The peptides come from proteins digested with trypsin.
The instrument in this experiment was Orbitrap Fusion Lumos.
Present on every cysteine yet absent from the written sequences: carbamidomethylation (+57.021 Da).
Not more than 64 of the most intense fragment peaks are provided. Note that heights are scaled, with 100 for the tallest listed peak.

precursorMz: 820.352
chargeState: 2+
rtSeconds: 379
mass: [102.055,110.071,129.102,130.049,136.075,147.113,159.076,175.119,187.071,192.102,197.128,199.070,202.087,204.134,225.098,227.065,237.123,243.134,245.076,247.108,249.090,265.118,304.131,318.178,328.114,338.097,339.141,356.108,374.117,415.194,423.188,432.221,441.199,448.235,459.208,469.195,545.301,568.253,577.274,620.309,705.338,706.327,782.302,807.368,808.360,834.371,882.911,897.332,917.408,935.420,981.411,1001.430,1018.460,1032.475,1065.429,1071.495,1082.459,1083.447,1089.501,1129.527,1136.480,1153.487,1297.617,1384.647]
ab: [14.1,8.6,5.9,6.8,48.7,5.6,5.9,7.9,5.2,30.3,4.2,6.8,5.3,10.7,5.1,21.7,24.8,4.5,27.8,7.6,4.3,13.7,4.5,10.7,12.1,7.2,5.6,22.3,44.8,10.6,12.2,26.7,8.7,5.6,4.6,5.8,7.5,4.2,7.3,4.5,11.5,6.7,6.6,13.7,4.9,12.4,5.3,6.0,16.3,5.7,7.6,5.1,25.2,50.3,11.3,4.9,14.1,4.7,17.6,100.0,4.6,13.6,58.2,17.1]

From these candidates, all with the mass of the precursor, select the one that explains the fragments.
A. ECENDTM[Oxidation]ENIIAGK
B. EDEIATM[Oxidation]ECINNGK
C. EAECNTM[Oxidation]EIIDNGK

Option B: EDEIATM[Oxidation]ECINNGK. b and y ion matches: 2 for A, 12 for B and 3 for C.

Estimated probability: 99%
Assigned peaks: 102.055 a1; 129.102 y1-H2O; 147.113 y1; 204.134 y2; 227.065 b2-H2O; 245.076 b2; 318.178 y3; 356.108 b3-H2O; 374.117 b3; 415.194 y4-NH3; 432.221 y4; 469.195 b4-H2O; 545.301 y5; 568.253 y10-H2O^2+; 705.338 y6; 834.371 y7; 917.408 y8-CH4SO; 981.411 y8; 1018.460 y9-CH4SO; 1065.429 y9-NH3; 1082.459 y9; 1089.501 y10-CH4SO; 1136.480 y10-NH3; 1153.487 y10